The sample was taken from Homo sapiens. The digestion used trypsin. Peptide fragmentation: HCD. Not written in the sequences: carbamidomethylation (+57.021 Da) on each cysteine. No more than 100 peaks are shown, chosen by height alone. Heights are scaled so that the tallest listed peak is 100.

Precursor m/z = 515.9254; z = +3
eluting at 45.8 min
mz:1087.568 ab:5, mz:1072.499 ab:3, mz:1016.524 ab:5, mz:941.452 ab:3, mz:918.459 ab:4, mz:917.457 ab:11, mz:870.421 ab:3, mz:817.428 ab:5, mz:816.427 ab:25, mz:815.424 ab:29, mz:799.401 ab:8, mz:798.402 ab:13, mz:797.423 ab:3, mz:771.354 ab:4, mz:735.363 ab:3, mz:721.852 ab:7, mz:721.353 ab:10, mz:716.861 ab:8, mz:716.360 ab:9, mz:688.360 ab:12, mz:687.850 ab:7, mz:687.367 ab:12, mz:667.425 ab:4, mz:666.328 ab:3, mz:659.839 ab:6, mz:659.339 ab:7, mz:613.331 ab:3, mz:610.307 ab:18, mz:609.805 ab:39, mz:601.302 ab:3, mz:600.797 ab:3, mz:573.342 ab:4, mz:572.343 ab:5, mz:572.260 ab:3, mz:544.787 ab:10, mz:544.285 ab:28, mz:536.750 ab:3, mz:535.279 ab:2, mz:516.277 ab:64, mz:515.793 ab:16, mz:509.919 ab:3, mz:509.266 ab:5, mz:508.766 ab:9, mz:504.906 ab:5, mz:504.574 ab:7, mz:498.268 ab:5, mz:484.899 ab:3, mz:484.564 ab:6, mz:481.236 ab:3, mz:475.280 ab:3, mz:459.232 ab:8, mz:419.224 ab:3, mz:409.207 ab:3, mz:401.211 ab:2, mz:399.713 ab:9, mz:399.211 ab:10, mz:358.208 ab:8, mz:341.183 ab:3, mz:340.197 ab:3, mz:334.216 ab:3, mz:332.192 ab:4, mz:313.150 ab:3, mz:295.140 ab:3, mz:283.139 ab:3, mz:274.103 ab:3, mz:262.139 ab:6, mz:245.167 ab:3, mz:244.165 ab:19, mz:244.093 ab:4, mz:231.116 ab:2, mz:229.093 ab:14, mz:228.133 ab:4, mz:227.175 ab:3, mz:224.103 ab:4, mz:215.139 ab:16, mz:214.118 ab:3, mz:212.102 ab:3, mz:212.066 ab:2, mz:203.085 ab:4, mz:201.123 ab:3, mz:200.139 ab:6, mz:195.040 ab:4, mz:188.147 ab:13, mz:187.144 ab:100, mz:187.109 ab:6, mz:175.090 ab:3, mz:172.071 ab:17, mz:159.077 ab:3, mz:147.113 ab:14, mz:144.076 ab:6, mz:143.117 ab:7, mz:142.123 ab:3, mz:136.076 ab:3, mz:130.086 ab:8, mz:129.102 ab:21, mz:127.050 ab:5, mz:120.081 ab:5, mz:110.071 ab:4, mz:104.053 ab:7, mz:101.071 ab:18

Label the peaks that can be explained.
Imm-M at 104.053; Imm-H at 110.071; Imm-F at 120.081; y1-H2O at 129.102; y1-NH3 at 130.086; a2 at 144.076; y1 at 147.113; b2 at 172.071; b3-NH3 at 212.066; internal GGV at 214.118; internal AVG at 228.133; b3 at 229.093; y2 at 262.139; y3 at 409.207; y8²⁺ at 459.232; y9²⁺ at 508.766; y9²⁺+i at 509.266; p-H2O³⁺ at 509.919; y10-H2O²⁺ at 535.279; y10²⁺ at 544.285; y10²⁺+i at 544.787; y11-H2O²⁺ at 600.797; y11-H2O²⁺+i at 601.302; y11²⁺ at 609.805; y11²⁺+i at 610.307; y12²⁺ at 659.339; y12²⁺+i at 659.839; y13²⁺ at 687.850; y14²⁺ at 716.360; y14²⁺+i at 716.861; y8 at 917.457; y8+i at 918.459; y9 at 1016.524; y10 at 1087.568

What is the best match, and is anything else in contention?
  NGGVMAVGARHSFDK | 99%

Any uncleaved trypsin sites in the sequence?
The enzyme failed to cut after R10, giving a count of 1.

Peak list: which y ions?
y1, y2, y3, y8, y9, y10, y11, y12, y13 and y14.

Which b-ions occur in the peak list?
b2 and b3.

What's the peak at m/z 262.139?
m/z 262.139, ion y2, the last 2 residues (DK), charge 1+.